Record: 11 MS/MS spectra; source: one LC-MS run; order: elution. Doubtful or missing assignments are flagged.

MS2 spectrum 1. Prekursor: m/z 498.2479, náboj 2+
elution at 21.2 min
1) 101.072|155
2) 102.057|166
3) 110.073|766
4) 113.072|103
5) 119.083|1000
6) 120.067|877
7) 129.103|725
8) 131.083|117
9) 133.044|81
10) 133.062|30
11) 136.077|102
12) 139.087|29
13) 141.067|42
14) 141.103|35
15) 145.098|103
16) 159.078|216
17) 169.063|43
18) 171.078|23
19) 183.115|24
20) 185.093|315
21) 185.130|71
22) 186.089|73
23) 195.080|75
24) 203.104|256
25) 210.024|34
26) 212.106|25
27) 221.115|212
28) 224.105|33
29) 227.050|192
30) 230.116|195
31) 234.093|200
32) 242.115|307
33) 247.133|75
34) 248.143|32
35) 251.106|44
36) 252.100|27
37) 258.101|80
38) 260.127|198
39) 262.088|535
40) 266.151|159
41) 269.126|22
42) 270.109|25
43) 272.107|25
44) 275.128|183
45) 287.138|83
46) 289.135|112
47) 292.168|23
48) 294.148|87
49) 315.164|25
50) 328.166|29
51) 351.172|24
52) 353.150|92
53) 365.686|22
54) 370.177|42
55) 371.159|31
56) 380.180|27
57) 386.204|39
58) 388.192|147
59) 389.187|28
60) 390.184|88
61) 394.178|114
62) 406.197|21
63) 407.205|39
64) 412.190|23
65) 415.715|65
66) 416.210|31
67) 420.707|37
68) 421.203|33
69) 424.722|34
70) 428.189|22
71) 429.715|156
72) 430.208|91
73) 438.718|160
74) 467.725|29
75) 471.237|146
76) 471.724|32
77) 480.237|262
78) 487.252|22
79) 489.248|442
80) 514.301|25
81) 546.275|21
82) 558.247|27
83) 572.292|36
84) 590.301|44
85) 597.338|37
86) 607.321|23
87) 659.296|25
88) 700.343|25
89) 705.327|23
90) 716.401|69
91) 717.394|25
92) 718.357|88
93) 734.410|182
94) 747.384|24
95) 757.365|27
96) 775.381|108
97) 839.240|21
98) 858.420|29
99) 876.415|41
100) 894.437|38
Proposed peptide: TC[Carbamidomethyl]KVTQGTT - 99%
Annotation: 101.072 immonium Q; 102.057 y(1)-18; 120.067 y(1); 133.044 immonium C(cam); 203.104 y(2)-18; 221.115 y(2); 234.093 a(2); 260.127 y(3)-18; 262.088 b(2); 287.138 b(5)-17(2+); 351.172 b(6)-17(2+); 386.204 int(VTQG); 388.192 b(7)(2+); 390.184 b(3); 406.197 y(4); 429.715 b(8)-18(2+); 430.208 b(8)-17(2+); 438.718 b(8)(2+); 471.237 b(4)-18; 489.248 b(4); 572.292 b(5)-18; 590.301 b(5); 700.343 b(6)-18; 716.401 y(7)-18; 717.394 y(7)-17; 718.357 b(6); 734.410 y(7); 747.384 a(7); 757.365 b(7)-18; 775.381 b(7); 858.420 b(8)-18; 876.415 b(8); 894.437 y(8)

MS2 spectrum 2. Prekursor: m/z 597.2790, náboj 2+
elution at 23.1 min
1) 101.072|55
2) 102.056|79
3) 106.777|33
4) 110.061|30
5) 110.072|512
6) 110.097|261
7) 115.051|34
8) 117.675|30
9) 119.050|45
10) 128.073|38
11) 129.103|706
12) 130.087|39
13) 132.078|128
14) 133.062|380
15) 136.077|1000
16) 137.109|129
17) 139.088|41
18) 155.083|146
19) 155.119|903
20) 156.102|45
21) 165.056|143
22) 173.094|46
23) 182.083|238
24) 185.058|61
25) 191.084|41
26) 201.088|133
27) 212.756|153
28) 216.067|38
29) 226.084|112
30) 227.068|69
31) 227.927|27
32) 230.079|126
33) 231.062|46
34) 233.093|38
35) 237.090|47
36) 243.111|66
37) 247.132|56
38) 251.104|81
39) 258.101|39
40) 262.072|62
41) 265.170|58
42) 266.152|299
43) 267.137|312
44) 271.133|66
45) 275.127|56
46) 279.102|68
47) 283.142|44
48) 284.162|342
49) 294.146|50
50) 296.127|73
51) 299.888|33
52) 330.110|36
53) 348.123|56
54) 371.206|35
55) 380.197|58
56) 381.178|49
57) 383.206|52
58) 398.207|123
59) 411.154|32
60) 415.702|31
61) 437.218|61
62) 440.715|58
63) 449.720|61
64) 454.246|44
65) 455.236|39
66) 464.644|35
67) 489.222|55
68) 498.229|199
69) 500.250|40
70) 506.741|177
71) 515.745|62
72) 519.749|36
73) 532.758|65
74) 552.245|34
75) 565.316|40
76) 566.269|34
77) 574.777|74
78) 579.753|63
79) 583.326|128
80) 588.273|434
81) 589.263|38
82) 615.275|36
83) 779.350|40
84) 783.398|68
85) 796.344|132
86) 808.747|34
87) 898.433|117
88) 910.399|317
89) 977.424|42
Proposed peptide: [Delta:H(2)C(2)]-EKNGKAEDNY - 90%
Annotation: 102.056 immonium E; 128.073 a(1); 136.077 immonium Y; 173.094 int(AE-28); 182.083 y(1); 201.088 int(AE); 230.079 int(DN); 266.152 b(2)-18; 267.137 b(2)-17; 279.102 y(2)-17; 284.162 b(2); 296.127 y(2); 371.206 int(NGKA); 380.197 b(3)-18; 381.178 b(3)-17; 398.207 b(3); 411.154 y(3); 437.218 b(4)-18; 440.715 b(8)-18(2+); 449.720 b(8)(2+); 498.229 b(9)-17(2+); 506.741 b(9)(2+); 519.749 y(9)(2+); 565.316 b(5)-18; 583.326 b(5); 588.273 prec-18(2+); 783.398 b(7); 796.344 y(7); 898.433 b(8); 910.399 y(8)

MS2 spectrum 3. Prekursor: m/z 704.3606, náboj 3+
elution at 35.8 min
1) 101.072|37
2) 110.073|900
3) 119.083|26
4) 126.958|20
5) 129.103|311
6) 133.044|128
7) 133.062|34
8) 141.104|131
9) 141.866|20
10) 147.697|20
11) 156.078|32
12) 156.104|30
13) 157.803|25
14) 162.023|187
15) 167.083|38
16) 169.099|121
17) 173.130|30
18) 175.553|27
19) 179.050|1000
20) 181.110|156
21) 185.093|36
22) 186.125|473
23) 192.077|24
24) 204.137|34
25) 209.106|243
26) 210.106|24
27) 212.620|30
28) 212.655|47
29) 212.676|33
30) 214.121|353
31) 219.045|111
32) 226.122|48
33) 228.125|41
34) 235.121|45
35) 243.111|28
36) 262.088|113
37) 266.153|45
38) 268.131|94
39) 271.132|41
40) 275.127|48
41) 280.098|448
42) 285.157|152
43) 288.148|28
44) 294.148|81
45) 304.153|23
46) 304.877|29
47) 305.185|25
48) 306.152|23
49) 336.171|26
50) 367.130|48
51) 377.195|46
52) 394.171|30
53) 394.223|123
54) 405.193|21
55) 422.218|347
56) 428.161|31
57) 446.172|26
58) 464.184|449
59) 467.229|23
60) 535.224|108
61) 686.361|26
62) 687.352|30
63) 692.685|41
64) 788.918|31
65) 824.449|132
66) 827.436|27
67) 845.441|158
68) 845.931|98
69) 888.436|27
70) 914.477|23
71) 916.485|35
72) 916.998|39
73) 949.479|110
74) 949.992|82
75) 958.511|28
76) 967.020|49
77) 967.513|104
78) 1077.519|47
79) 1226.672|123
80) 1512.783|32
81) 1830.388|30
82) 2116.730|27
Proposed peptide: NVAHPATNTKVDKTVAPSTC[Carbamidomethyl] - 90%
Annotation: 110.073 immonium H; 133.044 immonium C(cam); 141.104 int(PA-28); 167.083 int(PS-18); 169.099 int(PA); 179.050 y(1); 181.110 int(AH-28); 185.093 int(PS); 186.125 a(2); 209.106 int(AH); 214.121 b(2); 235.121 int(HP); 262.088 y(2)-18; 268.131 b(3)-17; 280.098 y(2); 285.157 b(3); 367.130 y(3); 377.195 int(AHPA); 394.223 a(4); 405.193 b(4)-17; 422.218 b(4); 446.172 y(4)-18; 464.184 y(4); 535.224 y(5); 788.918 b(15)(2+); 824.449 b(16)(2+); 845.441 y(16)(2+); 888.436 b(9)-18; 916.485 b(18)(2+); 949.479 y(18)(2+); 958.511 b(19)-17(2+); 967.020 b(19)(2+); 1077.519 y(10)

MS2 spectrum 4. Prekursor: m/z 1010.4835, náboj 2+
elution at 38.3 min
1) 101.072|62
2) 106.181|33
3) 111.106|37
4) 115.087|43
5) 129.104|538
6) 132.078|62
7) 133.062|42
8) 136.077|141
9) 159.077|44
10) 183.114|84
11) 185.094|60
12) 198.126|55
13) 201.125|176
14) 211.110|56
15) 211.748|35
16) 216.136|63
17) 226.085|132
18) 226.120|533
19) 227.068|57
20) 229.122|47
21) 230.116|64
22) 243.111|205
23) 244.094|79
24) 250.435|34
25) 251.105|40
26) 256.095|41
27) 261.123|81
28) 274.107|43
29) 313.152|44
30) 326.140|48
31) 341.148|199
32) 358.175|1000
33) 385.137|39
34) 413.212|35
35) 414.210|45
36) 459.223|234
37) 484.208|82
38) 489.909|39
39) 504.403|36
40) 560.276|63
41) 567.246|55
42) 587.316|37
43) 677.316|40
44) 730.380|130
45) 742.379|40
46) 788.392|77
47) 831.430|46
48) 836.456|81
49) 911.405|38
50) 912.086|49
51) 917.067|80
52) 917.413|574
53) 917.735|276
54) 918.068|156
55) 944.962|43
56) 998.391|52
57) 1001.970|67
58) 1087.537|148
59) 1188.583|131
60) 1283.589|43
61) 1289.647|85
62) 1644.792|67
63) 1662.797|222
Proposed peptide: EVDGTTQTTGIENSKTPQN - 99%
Annotation: 101.072 immonium Q; 133.062 y(1); 201.125 a(2); 211.110 b(2)-18; 229.122 b(2); 243.111 y(2)-18; 244.094 y(2)-17; 256.095 int(DGT-18); 261.123 y(2); 274.107 int(DGT); 326.140 b(3)-18; 341.148 y(3)-17; 358.175 y(3); 459.223 y(4); 484.208 b(5)-18; 587.316 y(5); 788.392 y(7); 1001.970 prec-17(2+); 1087.537 y(10); 1188.583 y(11); 1289.647 y(12); 1644.792 b(16)-18; 1662.797 b(16)

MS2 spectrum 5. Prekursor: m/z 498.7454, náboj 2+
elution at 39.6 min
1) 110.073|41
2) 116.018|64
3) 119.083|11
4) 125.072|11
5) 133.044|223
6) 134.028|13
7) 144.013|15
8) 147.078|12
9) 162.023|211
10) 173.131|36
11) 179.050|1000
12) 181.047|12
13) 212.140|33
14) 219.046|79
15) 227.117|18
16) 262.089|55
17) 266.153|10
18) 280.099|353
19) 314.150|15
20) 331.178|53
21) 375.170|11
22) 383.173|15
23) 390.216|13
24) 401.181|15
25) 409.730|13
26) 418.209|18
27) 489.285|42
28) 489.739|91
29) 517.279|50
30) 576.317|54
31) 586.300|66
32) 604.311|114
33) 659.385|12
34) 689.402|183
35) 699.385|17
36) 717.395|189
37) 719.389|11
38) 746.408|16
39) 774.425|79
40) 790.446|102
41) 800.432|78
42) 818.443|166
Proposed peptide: SSRSVSLTC[Carbamidomethyl] - 99%
Annotation: 133.044 immonium C(cam); 147.078 a(2); 179.050 y(1); 262.089 y(2)-18; 280.099 y(2); 314.150 b(3)-17; 331.178 b(3); 375.170 y(3)-18; 390.216 a(4); 401.181 b(4)-17; 409.730 b(8)(2+); 418.209 b(4); 489.285 a(5); 489.739 prec-18(2+); 517.279 b(5); 576.317 a(6); 586.300 b(6)-18; 604.311 b(6); 689.402 a(7); 699.385 b(7)-18; 717.395 b(7); 790.446 a(8); 800.432 b(8)-18; 818.443 b(8)

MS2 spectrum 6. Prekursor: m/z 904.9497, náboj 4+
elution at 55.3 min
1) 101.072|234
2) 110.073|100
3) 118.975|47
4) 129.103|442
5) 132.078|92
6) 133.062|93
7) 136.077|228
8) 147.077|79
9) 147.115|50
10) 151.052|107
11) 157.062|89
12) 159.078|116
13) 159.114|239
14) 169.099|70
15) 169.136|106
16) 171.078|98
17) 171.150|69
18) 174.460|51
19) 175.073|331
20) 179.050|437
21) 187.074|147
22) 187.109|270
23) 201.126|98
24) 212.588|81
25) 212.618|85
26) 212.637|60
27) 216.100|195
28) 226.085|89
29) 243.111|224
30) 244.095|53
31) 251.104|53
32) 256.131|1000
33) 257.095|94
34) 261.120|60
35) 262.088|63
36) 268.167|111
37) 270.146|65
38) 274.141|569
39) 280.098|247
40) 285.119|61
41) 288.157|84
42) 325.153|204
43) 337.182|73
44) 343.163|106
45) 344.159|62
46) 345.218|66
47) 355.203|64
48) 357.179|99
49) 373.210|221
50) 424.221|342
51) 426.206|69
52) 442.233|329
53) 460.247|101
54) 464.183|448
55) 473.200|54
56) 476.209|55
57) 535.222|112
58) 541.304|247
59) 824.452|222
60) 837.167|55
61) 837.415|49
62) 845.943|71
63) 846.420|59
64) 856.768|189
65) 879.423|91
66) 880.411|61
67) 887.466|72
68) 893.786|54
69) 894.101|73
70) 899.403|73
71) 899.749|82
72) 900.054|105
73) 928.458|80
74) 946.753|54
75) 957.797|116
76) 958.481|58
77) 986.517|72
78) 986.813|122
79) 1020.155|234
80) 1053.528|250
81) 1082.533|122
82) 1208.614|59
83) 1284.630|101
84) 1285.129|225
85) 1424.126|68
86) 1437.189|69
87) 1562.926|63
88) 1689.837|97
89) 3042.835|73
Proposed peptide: SSVVSVTSSSQPVTC[Carbamidomethyl]NVAHPATNTKVDKTVAPSTC[Carbamidomethyl] - 90%
Annotation: 101.072 immonium Q; 110.073 immonium H; 147.077 a(2); 157.062 b(2)-18; 159.114 int(SV-28); 169.099 int(PA); 175.073 b(2); 179.050 y(1); 187.109 int(SV); 201.126 int(VT); 216.100 int(SQ); 256.131 b(3)-18; 262.088 y(2)-18; 268.167 int(VAP); 270.146 int(PAT); 274.141 b(3); 280.098 y(2); 288.157 int(SVT); 355.203 b(4)-18; 357.179 int(APST); 373.210 b(4); 442.233 b(5)-18; 460.247 b(5); 464.183 y(4); 535.222 y(5); 541.304 b(6)-18; 846.420 y(8)-17; 856.768 y(24)(3+); 928.458 y(26)(3+); 1020.155 y(29)(3+); 1284.630 y(24)(2+); 1285.129 y(24)(2+)+i; 1689.837 y(16)

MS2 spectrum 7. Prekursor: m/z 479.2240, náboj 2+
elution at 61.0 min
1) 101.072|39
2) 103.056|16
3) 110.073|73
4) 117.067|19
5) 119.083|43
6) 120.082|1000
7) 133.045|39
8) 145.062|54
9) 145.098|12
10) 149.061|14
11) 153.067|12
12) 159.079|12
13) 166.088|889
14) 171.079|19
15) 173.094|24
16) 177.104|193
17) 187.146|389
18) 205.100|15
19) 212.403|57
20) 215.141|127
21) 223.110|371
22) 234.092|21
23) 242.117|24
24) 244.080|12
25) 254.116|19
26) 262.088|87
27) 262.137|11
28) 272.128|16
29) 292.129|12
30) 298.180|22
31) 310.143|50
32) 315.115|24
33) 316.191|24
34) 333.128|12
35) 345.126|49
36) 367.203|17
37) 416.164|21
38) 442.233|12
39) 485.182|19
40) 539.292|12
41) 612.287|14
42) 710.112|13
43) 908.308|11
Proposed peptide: TLTC[Carbamidomethyl]TASGF - 99%
Annotation: 117.067 int(SG-28); 120.082 immonium F; 133.045 immonium C(cam); 145.062 int(SG); 145.098 int(TA-28); 159.079 int(AS); 166.088 y(1); 173.094 int(TA); 187.146 a(2); 205.100 y(2)-18; 215.141 b(2); 223.110 y(2); 234.092 int(TC[Carbamidomethyl]-28); 244.080 int(TC[Carbamidomethyl]-18); 262.088 int(TC[Carbamidomethyl]); 292.129 y(3)-18; 298.180 b(3)-18; 310.143 y(3); 315.115 int(C[Carbamidomethyl]TA-18); 316.191 b(3); 333.128 int(C[Carbamidomethyl]TA)

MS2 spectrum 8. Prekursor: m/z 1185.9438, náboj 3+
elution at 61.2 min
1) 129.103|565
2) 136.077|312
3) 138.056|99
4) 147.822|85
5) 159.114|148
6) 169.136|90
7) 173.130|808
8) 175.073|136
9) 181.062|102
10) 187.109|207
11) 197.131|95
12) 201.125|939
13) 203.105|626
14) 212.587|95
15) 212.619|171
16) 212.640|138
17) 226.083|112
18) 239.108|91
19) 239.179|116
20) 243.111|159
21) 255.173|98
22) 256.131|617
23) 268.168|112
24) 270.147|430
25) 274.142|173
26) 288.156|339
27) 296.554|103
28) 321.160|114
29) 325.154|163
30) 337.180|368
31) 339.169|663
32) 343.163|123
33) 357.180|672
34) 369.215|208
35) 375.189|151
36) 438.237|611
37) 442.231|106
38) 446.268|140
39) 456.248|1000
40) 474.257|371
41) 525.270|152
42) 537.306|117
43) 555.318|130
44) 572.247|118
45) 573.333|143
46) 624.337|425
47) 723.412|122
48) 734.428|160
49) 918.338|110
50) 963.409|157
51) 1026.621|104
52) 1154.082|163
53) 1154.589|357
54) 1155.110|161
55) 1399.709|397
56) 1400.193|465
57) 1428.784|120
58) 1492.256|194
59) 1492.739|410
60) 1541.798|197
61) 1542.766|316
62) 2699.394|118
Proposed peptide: SLSSVVSVTSSSQPVTC[Carbamidomethyl]NVAHPATNTKVDKTVAPS - 90%
Annotation: 159.114 int(SV-28); 169.136 int(PV-28); 173.130 a(2); 175.073 int(SS); 187.109 int(SV); 197.131 int(PV); 201.125 b(2); 203.105 y(2); 256.131 y(3)-18; 268.168 int(VAP); 270.147 b(3)-18; 274.142 y(3); 288.156 b(3); 357.180 b(4)-18; 369.215 int(TVAP); 375.189 b(4); 446.268 a(5); 456.248 b(5)-18; 474.257 b(5); 555.318 b(6)-18; 573.333 b(6); 1154.082 y(22)(2+); 1154.589 y(22)(2+)+i; 1428.784 y(14); 1492.256 y(29)(2+); 1541.798 b(30)(2+)

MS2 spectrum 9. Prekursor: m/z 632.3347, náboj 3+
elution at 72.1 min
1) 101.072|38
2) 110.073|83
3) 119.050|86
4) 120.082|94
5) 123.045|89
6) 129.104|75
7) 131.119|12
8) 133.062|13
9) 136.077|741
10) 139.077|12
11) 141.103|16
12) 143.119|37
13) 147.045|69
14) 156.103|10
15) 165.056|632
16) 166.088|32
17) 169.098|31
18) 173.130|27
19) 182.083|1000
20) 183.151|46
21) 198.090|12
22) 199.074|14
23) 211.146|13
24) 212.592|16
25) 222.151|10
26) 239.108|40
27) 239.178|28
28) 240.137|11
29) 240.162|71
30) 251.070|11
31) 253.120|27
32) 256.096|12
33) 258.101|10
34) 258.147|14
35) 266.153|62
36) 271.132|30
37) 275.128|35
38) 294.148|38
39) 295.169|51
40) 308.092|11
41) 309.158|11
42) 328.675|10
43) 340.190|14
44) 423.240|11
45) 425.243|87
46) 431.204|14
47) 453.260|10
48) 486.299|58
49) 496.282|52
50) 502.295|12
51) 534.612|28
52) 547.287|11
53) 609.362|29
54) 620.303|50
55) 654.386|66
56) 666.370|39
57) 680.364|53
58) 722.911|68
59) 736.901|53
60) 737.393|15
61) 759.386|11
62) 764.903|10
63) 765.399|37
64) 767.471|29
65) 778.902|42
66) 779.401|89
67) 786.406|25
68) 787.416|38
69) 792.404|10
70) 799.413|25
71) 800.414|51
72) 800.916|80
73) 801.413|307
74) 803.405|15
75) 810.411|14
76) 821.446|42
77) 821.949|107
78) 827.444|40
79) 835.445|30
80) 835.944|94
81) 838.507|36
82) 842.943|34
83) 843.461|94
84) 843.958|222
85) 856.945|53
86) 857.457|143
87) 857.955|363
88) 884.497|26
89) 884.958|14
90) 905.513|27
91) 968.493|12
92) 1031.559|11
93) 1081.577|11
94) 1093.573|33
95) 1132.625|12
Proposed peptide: [Delta:H(2)C(2)]-TNGVRTFPSVRQSSGLY - 40%
Annotation: 101.072 immonium Q; 120.082 immonium F; 136.077 immonium Y; 182.083 y(1); 240.137 int(SGL-18); 258.147 int(SGL); 295.169 y(2); 547.287 y(10)(2+); 792.404 y(7)-18; 800.916 b(15)(2+); 810.411 y(7); 827.444 y(15)(2+); 857.457 b(16)(2+); 968.493 b(9)-18; 1093.573 y(10)

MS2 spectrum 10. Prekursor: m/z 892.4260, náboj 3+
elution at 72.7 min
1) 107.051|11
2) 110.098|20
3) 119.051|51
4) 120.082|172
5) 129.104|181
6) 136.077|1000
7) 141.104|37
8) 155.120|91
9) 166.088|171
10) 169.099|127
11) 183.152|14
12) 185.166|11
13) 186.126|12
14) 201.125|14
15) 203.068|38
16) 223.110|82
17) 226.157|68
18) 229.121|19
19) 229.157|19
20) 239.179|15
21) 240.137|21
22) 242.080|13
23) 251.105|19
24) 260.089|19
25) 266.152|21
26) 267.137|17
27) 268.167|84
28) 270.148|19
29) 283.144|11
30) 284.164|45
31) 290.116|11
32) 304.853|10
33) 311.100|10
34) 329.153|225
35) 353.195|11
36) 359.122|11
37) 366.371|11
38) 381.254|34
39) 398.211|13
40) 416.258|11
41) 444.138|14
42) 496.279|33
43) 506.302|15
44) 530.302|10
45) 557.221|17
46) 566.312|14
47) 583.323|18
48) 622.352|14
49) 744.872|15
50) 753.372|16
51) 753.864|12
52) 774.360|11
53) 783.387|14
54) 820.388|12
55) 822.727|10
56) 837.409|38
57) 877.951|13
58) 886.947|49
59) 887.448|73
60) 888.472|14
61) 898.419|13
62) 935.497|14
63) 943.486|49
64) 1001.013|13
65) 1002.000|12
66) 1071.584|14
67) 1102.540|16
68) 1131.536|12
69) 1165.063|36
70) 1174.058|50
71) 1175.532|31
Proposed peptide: [Delta:H(2)C(2)]-EKNGKAEDNYKTTPAVLDSDGSYF - 85%
Annotation: 120.082 immonium F; 136.077 immonium Y; 141.104 int(PA-28); 166.088 y(1); 169.099 int(PA); 186.126 int(GK); 201.125 int(LD-28); 203.068 int(DS); 223.110 int(SY-28); 229.121 int(LD); 242.080 int(SDG-18); 251.105 int(SY); 260.089 int(SDG); 266.152 b(2)-18; 267.137 b(2)-17; 268.167 int(PAV); 270.148 int(TPA); 284.164 b(2); 329.153 y(2); 359.122 int(EDN); 381.254 int(PAVL); 398.211 b(3); 496.279 int(PAVLD); 583.323 b(5); 753.372 b(13)(2+); 783.387 b(7); 837.409 b(15)(2+); 877.951 b(16)-18(2+); 886.947 b(16)(2+); 887.448 b(16)(2+)+i; 898.419 b(8); 943.486 b(17)(2+); 1001.013 b(18)(2+); 1165.063 b(22)-18(2+); 1174.058 b(22)(2+); 1175.532 b(10)

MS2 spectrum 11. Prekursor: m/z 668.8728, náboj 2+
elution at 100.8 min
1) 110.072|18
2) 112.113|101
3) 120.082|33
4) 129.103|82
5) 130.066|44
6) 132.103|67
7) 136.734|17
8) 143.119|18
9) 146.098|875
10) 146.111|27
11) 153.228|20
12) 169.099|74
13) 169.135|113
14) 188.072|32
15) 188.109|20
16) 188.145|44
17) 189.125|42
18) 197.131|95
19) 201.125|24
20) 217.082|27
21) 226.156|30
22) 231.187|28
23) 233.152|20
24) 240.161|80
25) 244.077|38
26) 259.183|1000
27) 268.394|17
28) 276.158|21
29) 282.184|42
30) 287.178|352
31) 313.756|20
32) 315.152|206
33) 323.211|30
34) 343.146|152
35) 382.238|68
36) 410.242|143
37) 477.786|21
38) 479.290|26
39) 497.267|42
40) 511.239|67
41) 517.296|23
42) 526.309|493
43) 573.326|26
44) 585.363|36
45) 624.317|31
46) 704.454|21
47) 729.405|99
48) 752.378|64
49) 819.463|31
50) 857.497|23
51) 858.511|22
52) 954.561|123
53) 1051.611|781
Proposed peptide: [Delta:H(2)C(2)]-C[Carbamidomethyl]GVPAIQPVLSGL - 40%
Annotation: 132.103 y(1); 189.125 y(2); 244.077 b(2); 276.158 y(3); 315.152 a(3); 343.146 b(3); 511.239 b(5); 585.363 y(6); 624.317 b(6); 752.378 b(7)

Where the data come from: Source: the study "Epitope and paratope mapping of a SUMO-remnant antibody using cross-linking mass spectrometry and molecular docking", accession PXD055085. Source organism: Oryctolagus sp. 'Rabbit_OD'. The study characterises a rabbit SUMO-remnant antibody that enriches peptides carrying the NQTGG remnant. It uses de novo sequencing of the antibody after digestion with different proteases, and cross-linking of the antibody with NQTGG-containing peptides, to map the paratope and key residues in the complementarity-determining regions. Conditions of this sample: material: purified SUMO-remnant antibody; treatment: cross-linked with NQTGG peptide (DSS). Protease for the digest: chymotrypsin.